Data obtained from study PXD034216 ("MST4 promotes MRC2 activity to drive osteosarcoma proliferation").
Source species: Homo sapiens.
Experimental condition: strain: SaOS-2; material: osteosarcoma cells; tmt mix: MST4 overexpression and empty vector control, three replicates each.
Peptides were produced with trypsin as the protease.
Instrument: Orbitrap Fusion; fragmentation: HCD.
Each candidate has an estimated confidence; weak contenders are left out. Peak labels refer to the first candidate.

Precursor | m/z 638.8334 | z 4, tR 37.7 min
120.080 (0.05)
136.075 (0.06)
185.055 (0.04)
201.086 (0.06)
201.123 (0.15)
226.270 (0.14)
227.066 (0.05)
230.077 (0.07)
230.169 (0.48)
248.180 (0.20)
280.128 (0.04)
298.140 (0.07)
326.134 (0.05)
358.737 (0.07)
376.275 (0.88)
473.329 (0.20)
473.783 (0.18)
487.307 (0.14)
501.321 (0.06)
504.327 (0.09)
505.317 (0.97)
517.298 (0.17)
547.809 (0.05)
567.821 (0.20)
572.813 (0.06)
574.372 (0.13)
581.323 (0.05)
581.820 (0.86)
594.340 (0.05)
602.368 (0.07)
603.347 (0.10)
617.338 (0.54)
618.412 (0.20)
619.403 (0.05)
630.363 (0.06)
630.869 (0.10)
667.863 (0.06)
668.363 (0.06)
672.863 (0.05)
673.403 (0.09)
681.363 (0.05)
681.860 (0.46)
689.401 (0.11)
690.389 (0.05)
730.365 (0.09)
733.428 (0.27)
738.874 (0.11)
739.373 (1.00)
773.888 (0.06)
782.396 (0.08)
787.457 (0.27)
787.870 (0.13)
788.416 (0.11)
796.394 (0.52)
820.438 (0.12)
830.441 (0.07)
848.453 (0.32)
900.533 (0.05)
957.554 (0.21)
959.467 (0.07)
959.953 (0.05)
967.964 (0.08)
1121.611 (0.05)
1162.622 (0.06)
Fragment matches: {"y1+": 376.275, "y2+": 505.317, "y4+": 733.428, "y5+": 848.453, "b2++": 358.737, "b4++": 473.783, "b5++": 517.298, "b6++": 581.820, "b7++": 617.338, "b8++": 681.860, "b9++": 739.373, "b10++": 796.394, "b13++": 967.964, "y2-H2O+": 487.307, "y5-H2O+": 830.441, "b6-H2O++": 572.813, "b9-H2O++": 730.365, "internal-EA": 201.086, "internal-DN": 230.077, "tag ion": 230.169}
Matches: {"[TMT6plex]-K[TMT6plex]ETESEAEDNLDDLEK[TMT6plex]": "99%"}
Elemental formula: C99[13C]12H181N22[15N]3O42
Calculated mass: 2551.3110 Da
Explained intensity: 64%
Bond coverage: 13 of 15
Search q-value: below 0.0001
Organism: Homo sapiens
Measured neutral mass: 2551.304 Da
Order taken from the database: K1-E2, T3-E4